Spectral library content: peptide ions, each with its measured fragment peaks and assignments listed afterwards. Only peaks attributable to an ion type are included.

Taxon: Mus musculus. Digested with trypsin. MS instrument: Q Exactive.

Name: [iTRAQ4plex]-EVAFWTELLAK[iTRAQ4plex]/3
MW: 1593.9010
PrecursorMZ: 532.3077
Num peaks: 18
102.055 15 immonium E
120.081 24 immonium F
159.092 26 immonium W
231.097 10 TE internal
291.215 64 y1+
362.252 100 y2+
373.220 14 b2+
444.258 60 b3+
475.336 62 y3+
563.331 19 a4+
588.421 21 y4+
591.326 58 b4+
717.462 10 y5+
749.407 10 a5+
777.405 15 b5+
860.443 27 b6-H2O+
989.482 12 b7-H2O+
1007.498 12 b7+
Certainty: very high

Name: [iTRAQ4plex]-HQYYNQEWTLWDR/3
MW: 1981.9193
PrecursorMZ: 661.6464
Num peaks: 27
101.071 12 immonium Q
110.071 22 immonium H
136.076 100 immonium Y
145.109 19 cleaved tag
159.092 81 immonium W
175.119 74 y1+
273.120 12 y2-NH3+
282.168 19 b1+
287.149 10 b3++
290.145 13 y2+
410.226 45 b2+
425.701 24 b5++
459.197 19 y3-NH3+
476.225 39 y3+
489.731 10 b6++
545.296 15 a3+
573.290 54 b3+
589.310 47 y4+
690.357 73 y5+
708.359 8 a4+
736.355 26 b4+
850.398 29 b5+
858.422 9 y6-H2O+
876.437 69 y6+
978.456 9 b6+
1005.479 25 y7+
1116.512 9 y8-NH3+
Certainty: very high

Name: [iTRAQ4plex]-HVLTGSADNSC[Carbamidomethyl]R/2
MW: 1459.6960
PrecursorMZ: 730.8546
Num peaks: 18
110.071 8 immonium H
145.108 25 cleaved tag
158.092 10 y1-NH3+
175.119 27 y1+
254.173 9 a1+
282.168 51 b1+
318.123 17 y2-NH3+
335.150 8 y2+
381.236 30 b2+
405.154 9 y3-NH3+
422.181 10 y3+
494.322 11 b3+
519.197 20 y4-NH3+
536.224 100 y4+
866.342 37 y8+
967.390 49 y9+
1080.474 64 y10+
1179.542 51 y11+
Certainty: very high